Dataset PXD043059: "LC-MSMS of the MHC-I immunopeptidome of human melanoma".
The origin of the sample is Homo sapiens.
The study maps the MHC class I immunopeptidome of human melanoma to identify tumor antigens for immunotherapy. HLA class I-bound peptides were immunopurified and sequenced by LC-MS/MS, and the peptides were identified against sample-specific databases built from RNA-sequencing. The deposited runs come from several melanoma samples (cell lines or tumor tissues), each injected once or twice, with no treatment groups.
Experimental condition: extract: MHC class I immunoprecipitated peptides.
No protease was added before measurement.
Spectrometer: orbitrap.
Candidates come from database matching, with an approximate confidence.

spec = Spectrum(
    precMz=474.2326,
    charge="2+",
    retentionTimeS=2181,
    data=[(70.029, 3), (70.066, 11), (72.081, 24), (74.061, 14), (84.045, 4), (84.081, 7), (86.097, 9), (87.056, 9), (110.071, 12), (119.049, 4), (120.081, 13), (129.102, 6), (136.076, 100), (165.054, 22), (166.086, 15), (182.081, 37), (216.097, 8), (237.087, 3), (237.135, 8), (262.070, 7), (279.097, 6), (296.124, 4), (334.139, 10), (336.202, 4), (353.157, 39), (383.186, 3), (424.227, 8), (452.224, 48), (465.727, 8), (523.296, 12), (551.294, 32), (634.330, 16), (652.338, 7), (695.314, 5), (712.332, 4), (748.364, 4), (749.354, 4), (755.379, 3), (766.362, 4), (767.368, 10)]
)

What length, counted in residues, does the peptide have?
It contains 8 residues.

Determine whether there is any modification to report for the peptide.
Nope.

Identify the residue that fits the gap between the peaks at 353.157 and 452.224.
Observed 99.067, residue mass 99.068, matched to valine (V).

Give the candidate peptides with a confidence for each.
SQHVVTNY [99%]

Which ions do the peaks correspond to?
182.081,y1
296.124,y2
216.097,b2
353.157,b3
452.224,b4
551.294,b5
652.338,b6
279.097,y2-NH3
634.330,b6-H2O
749.354,b7-NH3
424.227,a4
523.296,a5
237.135,internal-HV
336.202,internal-HVV
72.081,immonium V
74.061,immonium T
84.045,immonium Q-NH3
87.056,immonium N
110.071,immonium H
136.076,immonium Y